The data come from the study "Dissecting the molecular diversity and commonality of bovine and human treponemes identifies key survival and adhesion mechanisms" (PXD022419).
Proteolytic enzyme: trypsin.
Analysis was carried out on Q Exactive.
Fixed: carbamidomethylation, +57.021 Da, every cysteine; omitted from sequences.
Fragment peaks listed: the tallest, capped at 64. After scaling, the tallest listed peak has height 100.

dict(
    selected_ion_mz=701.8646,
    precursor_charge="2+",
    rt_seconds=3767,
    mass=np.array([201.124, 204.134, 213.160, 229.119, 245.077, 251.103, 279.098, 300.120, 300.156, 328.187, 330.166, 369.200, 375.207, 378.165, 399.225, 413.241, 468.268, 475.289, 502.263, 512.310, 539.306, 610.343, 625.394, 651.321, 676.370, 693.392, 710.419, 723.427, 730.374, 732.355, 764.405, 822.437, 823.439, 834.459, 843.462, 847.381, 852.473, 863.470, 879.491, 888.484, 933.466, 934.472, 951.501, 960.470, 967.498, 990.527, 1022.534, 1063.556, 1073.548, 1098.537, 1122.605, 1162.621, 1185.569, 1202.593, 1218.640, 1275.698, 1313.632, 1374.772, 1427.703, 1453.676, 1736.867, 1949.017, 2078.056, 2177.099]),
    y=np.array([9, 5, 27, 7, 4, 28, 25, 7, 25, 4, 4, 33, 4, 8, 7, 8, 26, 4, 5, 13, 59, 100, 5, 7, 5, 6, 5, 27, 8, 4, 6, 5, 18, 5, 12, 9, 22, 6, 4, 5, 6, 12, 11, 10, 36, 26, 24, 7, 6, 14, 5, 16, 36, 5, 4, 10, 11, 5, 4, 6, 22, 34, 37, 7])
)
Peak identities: 990.527 -> y8, 843.462 -> y7, 730.374 -> y6, 300.120 -> b3, 502.263 -> y4, 1218.640 -> y10
Sequence: SPDIFLLDEPTR, 0.90
PTMs: none; Theoretical neutral mass: 1401.7140 Da; Intensity explained: 7%; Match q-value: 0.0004; From protein: Ribose/galactose/methyl galactoside import ATP-binding protein (mglA, A0A0B7GQP1); Position in protein: 415-426; Observed mass: 1401.715 Da
Probable second peptide in the scan: LVLDALVDKNHGVIQSMDEIAAVGHR, charge 4, m/z 700.88; its peaks: 213.160 -> b2, 369.200 -> y3, 468.268 -> y4, 512.310 -> b5, 539.306 -> y5, 610.343 -> y6, 625.394 -> b6, 723.427 -> y7, 852.473 -> y8, 967.498 -> y9, 1098.537 -> y10, 1185.569 -> y11, 1313.632 -> y12, 1374.772 -> b13, 1949.017 -> b18, 2078.056 -> b19